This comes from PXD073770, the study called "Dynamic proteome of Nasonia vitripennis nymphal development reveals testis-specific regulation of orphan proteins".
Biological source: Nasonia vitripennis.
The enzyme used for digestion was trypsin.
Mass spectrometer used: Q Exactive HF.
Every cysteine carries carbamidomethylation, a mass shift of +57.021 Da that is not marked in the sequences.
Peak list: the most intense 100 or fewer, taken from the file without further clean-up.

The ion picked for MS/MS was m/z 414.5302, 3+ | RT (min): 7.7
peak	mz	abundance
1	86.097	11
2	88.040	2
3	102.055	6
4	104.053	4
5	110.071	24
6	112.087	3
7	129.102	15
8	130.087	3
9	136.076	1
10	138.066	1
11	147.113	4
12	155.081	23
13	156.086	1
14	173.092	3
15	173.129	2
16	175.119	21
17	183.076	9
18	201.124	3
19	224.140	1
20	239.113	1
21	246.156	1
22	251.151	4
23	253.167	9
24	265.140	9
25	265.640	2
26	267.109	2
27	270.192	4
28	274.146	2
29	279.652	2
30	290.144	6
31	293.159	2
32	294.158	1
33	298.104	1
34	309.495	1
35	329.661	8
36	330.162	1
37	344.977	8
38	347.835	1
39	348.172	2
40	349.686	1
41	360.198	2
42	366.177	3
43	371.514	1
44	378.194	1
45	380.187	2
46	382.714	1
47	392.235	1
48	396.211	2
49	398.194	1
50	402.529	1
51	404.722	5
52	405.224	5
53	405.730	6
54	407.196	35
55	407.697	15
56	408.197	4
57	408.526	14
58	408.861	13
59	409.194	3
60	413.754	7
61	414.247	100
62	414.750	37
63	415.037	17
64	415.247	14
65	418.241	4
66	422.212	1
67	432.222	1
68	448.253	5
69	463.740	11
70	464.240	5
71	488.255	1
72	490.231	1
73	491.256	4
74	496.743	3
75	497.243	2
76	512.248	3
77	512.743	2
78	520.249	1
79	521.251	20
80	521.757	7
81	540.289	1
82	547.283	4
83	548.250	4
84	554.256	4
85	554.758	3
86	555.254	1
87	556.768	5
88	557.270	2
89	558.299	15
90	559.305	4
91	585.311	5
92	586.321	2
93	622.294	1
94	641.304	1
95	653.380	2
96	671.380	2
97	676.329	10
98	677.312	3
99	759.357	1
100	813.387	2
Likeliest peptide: EADLHEEKDR
Confidence: 99%
Alternative assignments: none
Molecular formula: C50H80N16O21; Bonds covered: 9 of 9; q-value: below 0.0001; Neutral mass: 1240.569 Da; Order not shown by the fragments: none
Fragment ions: 175.119 [y1+] | 290.144 [y2+] | 418.241 [y3+] | 547.283 [y4+] | 274.146 [y4++] | 676.329 [y5+] | 813.387 [y6+] | 407.196 [y6++] | 463.740 [y7++] | 309.495 [y7+++] | 521.251 [y8++] | 347.835 [y8+++] | 556.768 [y9++] | 371.514 [y9+++] | 265.140 [y4-H2O++] | 329.661 [y5-H2O++] | 398.194 [y6-H2O++] | 512.248 [y8-H2O++] | 512.743 [y8-NH3++] | 183.076 [b2-H2O+] | 298.104 [b3-H2O+] | 548.250 [b5-H2O+] | 102.055 [a1+] | 173.092 [a2+] | 408.526 [precursor-H2O+++] | 239.113 [int(HE-CO)] | 251.151 [int(LH)] | 267.109 [int(HE)] | 366.177 [int(DLH)] | 86.097 [immonium L/I] | 88.040 [immonium D] | 110.071 [immonium H] | 112.087 [immonium R-NH3] | 265.640 [y4-H2O++ M+1] | 330.162 [y5-H2O++ M+1] | 407.697 [y6++ M+1] | 408.197 [y6++ M+2] | 408.861 [precursor-H2O+++ M+1] | 409.194 [precursor-H2O+++ M+2] | 464.240 [y7++ M+1] | 521.757 [y8++ M+1] | 557.270 [y9++ M+1]